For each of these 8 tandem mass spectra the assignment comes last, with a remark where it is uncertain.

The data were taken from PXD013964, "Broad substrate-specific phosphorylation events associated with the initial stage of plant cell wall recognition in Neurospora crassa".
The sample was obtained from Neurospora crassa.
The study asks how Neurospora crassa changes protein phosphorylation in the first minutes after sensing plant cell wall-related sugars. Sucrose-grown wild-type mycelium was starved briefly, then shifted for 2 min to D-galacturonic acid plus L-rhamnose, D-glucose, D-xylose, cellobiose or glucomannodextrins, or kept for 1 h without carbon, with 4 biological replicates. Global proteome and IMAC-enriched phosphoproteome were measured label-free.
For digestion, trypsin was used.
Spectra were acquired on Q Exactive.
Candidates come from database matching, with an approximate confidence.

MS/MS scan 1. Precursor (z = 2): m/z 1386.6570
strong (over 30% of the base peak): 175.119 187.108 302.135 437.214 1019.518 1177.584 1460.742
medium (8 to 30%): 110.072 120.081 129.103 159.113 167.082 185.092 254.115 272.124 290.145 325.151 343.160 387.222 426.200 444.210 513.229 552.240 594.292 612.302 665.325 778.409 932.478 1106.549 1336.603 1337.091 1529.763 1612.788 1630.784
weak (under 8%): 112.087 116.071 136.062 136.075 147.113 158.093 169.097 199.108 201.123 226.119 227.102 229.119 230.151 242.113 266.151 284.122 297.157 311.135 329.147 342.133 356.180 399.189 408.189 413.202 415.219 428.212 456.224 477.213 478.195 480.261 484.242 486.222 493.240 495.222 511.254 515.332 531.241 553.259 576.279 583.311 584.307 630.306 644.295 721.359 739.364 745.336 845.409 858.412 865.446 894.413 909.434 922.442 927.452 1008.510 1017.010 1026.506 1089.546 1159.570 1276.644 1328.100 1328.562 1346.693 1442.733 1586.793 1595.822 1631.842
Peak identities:
175.119,y1 +R
290.145,y2 +D
437.214,y3 +F
552.240,y4 +D
665.325,y5 +L
778.409,y6 +I
865.446,y7 +S
1019.518,y9 +PG
1106.549,y10 +S
1177.584,y11 +A
1276.644,y12 +V
1460.742,y14 +PS
187.108,b2 +SV
302.135,b3 +D
415.219,b4 +L
858.412,b9
158.093,y1-NH3
1159.570,y11-H2O
1442.733,y14-H2O
1529.763,y15-H3PO4
169.097,b2-H2O
284.122,b3-H2O
739.364,b8-H2O
1026.506,b11-H2O
159.113,a2
387.222,a4
167.082,int. PS-H2O
185.092,int. PS
201.123,int. VT
229.119,int. DL
242.113,int. SPG
254.115,int. PSS-H2O
272.124,int. PSS
329.147,int. SPGS
343.160,int. PSSA
413.202,int. DLPS
444.210,int. PSSAT
531.241,int. PSSATS
583.311,int. PGSILD
112.087,R-NH3 immonium
120.081,F immonium
Top hit: SVDLPSSATSVTS(ph)PSVASPGSILDFDR, probability 95%
Monoisotopic mass: 2771.2903 Da; Share of listed intensity explained: 67%; Bond coverage: 16 of 26; Neutral mass: 2771.299 Da; Stretches of unproven order: S1-V2, P5-T9, S10-S13, P14-S15, P19-G20

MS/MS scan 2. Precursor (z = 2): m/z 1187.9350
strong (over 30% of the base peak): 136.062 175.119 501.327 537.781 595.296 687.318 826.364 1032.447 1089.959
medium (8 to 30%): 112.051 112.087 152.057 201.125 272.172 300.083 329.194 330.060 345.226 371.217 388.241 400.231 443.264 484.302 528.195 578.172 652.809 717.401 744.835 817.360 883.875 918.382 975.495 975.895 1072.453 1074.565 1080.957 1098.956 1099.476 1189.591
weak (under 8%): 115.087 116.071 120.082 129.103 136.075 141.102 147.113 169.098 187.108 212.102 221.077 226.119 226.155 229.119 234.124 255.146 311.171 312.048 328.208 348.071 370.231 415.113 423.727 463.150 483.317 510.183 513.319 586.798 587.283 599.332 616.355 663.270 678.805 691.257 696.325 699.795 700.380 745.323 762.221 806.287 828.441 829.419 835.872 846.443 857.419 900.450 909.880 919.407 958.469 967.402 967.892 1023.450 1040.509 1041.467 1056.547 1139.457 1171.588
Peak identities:
175.119,y1 +R
388.241,y3 +GR
501.327,y4 +I
616.355,y5 +D
717.401,y6 +T
846.443,y7 +E
975.495,y8 +E
1074.565,y9 +V
537.781,y9++
1189.591,y10 +D
595.296,y10++
652.809,y11++ +D
229.119,b2 +DL
370.231,y3-H2O
371.217,y3-NH3
483.317,y4-H2O
484.302,y4-NH3
599.332,y5-NH3
700.380,y6-NH3
828.441,y7-H2O
829.419,y7-NH3
958.469,y8-NH3
1056.547,y9-H2O
1171.588,y10-H2O
687.318,y12-H3PO4++
744.835,y13-H3PO4++
826.364,y14-H3PO4++
883.875,y15-H3PO4++
528.195,b5-H3PO4
691.257,b6-H3PO4
806.287,b7-H3PO4
201.125,a2
112.087,R-NH3 immonium
136.075,Y immonium
Top hit: DLDS(ph)DYDS(ph)DDVEETDIGRR, probability 99%
Monoisotopic mass: 2373.8523 Da; Share of listed intensity explained: 51%; Bond coverage: 11 of 18; Neutral mass: 2373.855 Da; Stretches of unproven order: D1-L2, D3-S8, G17-R18

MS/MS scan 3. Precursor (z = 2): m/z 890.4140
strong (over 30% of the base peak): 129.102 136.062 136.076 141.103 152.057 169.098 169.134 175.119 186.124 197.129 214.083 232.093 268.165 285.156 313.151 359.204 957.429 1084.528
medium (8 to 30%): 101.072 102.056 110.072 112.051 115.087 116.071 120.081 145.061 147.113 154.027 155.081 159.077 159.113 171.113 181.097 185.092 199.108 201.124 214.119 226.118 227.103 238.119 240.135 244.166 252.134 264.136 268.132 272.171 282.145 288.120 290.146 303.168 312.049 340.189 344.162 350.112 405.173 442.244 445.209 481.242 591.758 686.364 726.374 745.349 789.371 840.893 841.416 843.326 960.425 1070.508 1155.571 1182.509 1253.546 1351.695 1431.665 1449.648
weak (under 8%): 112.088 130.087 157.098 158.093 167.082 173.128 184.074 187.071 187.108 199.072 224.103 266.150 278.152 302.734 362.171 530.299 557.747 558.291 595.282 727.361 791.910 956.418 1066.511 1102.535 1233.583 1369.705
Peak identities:
175.119,y1 +R
359.204,y3 +PS
843.326,y7
956.418,y8 +L
1182.509,y10 +PE
591.758,y10++
1253.546,y11 +A
1449.648,y13 +PV
145.061,b2 +SG
232.093,b3 +S
158.093,y1-NH3
442.244,y4-H3PO4
745.349,y7-H3PO4
1084.528,y10-H3PO4
1155.571,y11-H3PO4
1351.695,y13-H3PO4
1431.665,y13-H2O
214.083,b3-H2O
313.151,b4-H2O
841.416,precursor-H3PO4++
268.165,int. PVA
340.189,int. PEL
102.056,E immonium
112.088,R-NH3 immonium
Top hit: SGSVPVAPELTSDT(ph)PSR, probability 90%
Monoisotopic mass: 1778.8088 Da; Share of listed intensity explained: 36%; Bond coverage: 9 of 16; Neutral mass: 1778.813 Da; Stretches of unproven order: S1-G2, P5-V6, P8-E9, T11-T14, P15-S16

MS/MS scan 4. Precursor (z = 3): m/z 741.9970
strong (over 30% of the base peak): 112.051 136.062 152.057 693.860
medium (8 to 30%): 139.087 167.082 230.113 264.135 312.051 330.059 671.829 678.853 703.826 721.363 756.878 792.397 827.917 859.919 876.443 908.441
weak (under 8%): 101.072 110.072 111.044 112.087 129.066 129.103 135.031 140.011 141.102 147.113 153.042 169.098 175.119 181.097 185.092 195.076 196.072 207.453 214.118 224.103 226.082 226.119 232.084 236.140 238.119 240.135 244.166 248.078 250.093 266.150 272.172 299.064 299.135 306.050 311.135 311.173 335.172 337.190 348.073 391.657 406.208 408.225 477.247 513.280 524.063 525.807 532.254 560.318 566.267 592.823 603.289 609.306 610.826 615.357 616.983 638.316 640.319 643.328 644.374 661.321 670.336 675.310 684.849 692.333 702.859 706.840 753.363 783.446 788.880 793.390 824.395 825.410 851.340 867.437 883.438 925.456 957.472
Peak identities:
175.119,y1 +R
513.280,y5
603.289,y12++
675.310,y14++ +GS
703.826,y15++ +G
753.363,y16++ +V
788.880,y17++ +A
824.395,y18++ +A
859.919,y19++ +A
908.441,y20++ +P
638.316,y21+++ +P
883.438,y9-NH3
671.829,y15-CH4SO++
721.363,y16-CH4SO++
756.878,y17-CH4SO++
792.397,y18-CH4SO++
827.917,y19-CH4SO++
876.443,y20-CH4SO++
311.135,b4-H3PO4
112.087,R-NH3 immonium
Top hit: GSS(ph)PPAAAVGGSSAM(ox)GSSRPPSGR, probability 70% / GS(ph)SPPAAAVGGSSAM(ox)GSSRPPSGR, probability 20%
Neutral mass: 2222.969 Da

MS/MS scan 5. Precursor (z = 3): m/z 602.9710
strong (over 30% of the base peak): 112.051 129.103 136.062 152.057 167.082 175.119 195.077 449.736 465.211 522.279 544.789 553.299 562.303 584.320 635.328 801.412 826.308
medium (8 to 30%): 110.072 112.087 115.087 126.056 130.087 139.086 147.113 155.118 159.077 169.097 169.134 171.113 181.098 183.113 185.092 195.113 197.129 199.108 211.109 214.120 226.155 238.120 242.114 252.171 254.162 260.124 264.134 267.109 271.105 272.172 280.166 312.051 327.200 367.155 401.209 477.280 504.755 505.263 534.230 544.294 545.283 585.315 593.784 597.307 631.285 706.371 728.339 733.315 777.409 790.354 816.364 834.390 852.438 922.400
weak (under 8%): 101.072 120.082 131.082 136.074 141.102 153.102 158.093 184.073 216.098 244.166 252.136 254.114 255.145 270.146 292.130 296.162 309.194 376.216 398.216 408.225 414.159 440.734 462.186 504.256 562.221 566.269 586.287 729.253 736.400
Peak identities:
147.113,y1 +K
706.371,y7
777.409,y8 +A
159.077,b2 +TG
260.124,b3 +T
834.390,b8
129.103,y1-H2O
130.087,y1-NH3
242.114,b3-H2O
736.400,b8-H3PO4
816.364,b8-H2O
131.082,a2
Top hit: TGTPKPAT(ph)PVAGTSTNVK, probability 60% / TGT(ph)PKPATPVAGTSTNVK, probability 25%
Neutral mass: 1805.891 Da

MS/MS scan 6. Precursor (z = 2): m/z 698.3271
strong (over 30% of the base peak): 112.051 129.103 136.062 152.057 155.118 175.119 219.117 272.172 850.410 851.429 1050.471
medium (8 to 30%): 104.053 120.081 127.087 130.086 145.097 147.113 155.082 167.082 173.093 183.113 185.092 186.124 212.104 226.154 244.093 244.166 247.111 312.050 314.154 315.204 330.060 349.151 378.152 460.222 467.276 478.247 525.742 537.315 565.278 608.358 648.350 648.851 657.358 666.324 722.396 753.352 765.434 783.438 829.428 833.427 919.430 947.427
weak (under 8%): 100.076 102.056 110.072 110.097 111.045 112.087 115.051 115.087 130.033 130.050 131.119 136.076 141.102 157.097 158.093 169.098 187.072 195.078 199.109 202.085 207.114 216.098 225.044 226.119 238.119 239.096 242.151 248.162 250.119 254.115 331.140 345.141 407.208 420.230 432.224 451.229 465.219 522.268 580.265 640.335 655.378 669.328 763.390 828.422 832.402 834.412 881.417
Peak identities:
147.113,y1 +K
244.166,y2 +P
315.204,y3 +A
666.324,y6 +S(ph)AL
753.352,y7 +S
881.417,y9 +GA
173.093,b2 +AT
129.103,y1-H2O
130.086,y1-NH3
226.154,y2-H2O
655.378,y7-H3PO4
783.438,y9-H3PO4
155.082,b2-H2O
212.104,b3-H2O
145.097,a2
102.056,E immonium
Top hit: ATGGEVGASS(ph)ALAPK, probability 70% / ATGGEVGAS(ph)SALAPK, probability 20%
Neutral mass: 1394.640 Da

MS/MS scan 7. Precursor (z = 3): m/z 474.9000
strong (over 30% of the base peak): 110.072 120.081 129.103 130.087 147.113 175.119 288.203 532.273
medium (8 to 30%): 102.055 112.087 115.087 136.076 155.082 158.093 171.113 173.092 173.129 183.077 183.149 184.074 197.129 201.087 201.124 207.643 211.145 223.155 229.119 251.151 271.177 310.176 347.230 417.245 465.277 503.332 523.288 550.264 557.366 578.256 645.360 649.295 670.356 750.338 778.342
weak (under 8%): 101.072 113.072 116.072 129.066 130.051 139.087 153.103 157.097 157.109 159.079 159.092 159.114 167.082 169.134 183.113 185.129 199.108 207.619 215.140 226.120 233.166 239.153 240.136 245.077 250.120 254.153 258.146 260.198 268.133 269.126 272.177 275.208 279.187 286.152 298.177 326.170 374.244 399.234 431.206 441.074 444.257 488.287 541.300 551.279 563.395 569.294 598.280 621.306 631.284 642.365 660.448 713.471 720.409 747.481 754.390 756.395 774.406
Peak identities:
175.119,y1 +R
288.203,y2 +I
417.245,y3 +E
532.273,y4 +D
645.360,y5 +L
774.406,y6 +E
286.152,b2 +ER
578.256,b4 +YE
649.295,b5 +A
778.342,b6 +E
157.109,y1-H2O
158.093,y1-NH3
271.177,y2-NH3
399.234,y3-H2O
756.395,y6-H2O
269.126,b2-NH3
431.206,b3-H2O
631.284,b5-H2O
102.055,a1
550.264,a4
750.338,a6
112.087,R-NH3 immonium
136.076,Y immonium
Top hit: ERYEAELDEIR, probability 99%
Monoisotopic mass: 1421.6787 Da; Share of listed intensity explained: 31%; Bond coverage: 8 of 10; Neutral mass: 1421.678 Da; Stretches of unproven order: E1-R2, Y3-E4

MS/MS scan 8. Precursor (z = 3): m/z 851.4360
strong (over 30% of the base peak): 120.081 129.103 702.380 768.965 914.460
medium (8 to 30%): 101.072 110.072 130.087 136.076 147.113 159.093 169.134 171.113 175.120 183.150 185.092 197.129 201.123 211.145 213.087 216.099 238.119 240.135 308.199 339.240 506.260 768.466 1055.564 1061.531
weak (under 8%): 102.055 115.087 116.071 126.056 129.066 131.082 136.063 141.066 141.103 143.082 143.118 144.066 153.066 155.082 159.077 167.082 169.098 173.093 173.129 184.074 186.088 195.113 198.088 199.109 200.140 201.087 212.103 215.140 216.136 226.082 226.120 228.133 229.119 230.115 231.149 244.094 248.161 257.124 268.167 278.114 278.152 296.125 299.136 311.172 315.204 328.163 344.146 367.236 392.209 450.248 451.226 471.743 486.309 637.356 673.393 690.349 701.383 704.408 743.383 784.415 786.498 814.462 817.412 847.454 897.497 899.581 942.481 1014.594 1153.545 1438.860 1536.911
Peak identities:
147.113,y1 +K
506.260,y5
702.380,y7 +PV
817.412,y8 +D
914.460,y9 +P
1061.531,y10 +F
159.077,b2 +SA
1153.545,b12
129.103,y1-H2O
130.087,y1-NH3
216.136,y2-H2O
141.066,b2-H2O
299.136,b4-H3PO4
743.383,b8-H3PO4
942.481,b11-H3PO4
471.743,b11-H3PO4++
1055.564,b12-H3PO4
131.082,a2
308.199,int. PPI
311.172,int. PVN
339.240,int. PLK
486.309,int. PLKF
110.072,H immonium
120.081,F immonium
Top hit: SAT(ph)GPPIHGAAIPLKFPDPVNTGSK, probability 60% / S(ph)ATGPPIHGAAIPLKFPDPVNTGSK, probability 40%
Neutral mass: 2551.286 Da